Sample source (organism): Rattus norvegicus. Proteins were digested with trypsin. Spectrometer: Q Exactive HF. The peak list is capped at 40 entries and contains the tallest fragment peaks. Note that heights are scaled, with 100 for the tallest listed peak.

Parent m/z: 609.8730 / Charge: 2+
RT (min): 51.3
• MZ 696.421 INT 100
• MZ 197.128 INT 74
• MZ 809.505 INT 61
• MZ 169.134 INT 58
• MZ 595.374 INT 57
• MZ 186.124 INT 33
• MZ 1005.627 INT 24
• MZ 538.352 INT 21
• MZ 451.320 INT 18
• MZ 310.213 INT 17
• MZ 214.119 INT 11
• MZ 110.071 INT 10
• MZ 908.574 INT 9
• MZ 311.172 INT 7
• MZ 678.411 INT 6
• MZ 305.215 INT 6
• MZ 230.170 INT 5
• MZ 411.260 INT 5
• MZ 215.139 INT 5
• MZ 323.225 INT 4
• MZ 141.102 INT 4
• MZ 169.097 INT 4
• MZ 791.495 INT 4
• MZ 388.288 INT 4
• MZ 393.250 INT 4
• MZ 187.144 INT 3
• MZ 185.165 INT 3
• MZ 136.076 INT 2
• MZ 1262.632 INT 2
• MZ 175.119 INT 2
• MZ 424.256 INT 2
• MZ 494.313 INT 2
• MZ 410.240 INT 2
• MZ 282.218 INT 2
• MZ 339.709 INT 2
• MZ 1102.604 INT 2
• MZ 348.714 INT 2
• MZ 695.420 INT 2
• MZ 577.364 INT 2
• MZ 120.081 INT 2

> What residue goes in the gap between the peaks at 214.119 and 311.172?
The gap comes to 97.053. The residue that fits is proline (P), residue mass 97.053.

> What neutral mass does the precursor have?
Mass (neutral) 1217.731 Da, computed as (m/z − 1.00728) × 2.

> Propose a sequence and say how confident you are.
* NVPVITGSK(+304.21) | 0.99

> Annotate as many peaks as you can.
169.134 (int(VP-CO)) | 186.124 (a2) | 187.144 (int(IT-CO)) | 197.128 (int(VP)) | 214.119 (b2) | 215.139 (int(IT)) | 305.215 (intact tag) | 310.213 (int(PVI)) | 311.172 (b3) | 339.709 (y4-H2O(2+)) | 348.714 (y4(2+)) | 410.240 (b4) | 411.260 (int(PVIT)) | 451.320 (y1) | 494.313 (y7-H2O(2+)) | 538.352 (y2) | 577.364 (y3-H2O) | 595.374 (y3) | 678.411 (y4-H2O) | 696.421 (y4) | 791.495 (y5-H2O) | 809.505 (y5) | 908.574 (y6) | 1005.627 (y7)

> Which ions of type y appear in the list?
y1, y2, y3, y4, y5, y6 and y7.

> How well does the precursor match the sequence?
Theoretical m/z 609.8725; mass error +0.8 ppm.